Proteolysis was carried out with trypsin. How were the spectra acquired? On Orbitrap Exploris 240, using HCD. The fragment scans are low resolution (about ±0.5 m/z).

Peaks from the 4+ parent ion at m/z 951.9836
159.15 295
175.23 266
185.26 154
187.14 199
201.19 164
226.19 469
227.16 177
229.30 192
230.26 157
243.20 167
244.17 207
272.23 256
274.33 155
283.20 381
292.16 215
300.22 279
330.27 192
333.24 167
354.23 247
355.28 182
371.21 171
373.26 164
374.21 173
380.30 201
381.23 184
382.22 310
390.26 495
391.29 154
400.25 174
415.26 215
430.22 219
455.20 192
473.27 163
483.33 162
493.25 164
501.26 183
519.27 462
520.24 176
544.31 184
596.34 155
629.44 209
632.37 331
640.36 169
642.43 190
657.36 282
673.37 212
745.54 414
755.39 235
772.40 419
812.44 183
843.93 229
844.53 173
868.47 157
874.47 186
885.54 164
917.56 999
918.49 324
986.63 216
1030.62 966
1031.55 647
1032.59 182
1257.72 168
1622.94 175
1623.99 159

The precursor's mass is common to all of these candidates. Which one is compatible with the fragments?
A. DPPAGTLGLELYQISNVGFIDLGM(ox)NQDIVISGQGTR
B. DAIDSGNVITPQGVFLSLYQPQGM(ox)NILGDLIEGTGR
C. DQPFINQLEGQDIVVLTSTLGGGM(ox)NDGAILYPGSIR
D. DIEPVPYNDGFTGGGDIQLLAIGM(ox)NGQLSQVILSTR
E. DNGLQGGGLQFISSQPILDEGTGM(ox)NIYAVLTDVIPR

The answer is DAIDSGNVITPQGVFLSLYQPQGM(ox)NILGDLIEGTGR, option B. Matched b and y ions: 3 for A, 20 for B, 3 for C, 3 for D and 8 for E.

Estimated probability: 0.99
Peak identities: 159.15 a(2); 175.23 y(1); 187.14 b(2); 272.23 a(3); 300.22 b(3); 333.24 y(3); 373.26 y(4)-NH3 or y(7)^2; 390.26 y(4); 391.29 y(4) isotope; 415.26 b(4); 501.26 y(5)-H2O; 519.27 y(5); 520.24 y(5) isotope; 629.44 y(12)^2; 632.37 y(6); 673.37 b(7); 745.54 y(7); 755.39 b(8)-NH3; 772.40 b(8); 843.93 y(16)^2; 868.47 b(9)-NH3; 885.54 b(9); 917.56 y(9); 918.49 y(9) isotope; 986.63 b(10); 1030.62 y(10); 1031.55 y(10) isotope; 1257.72 y(12)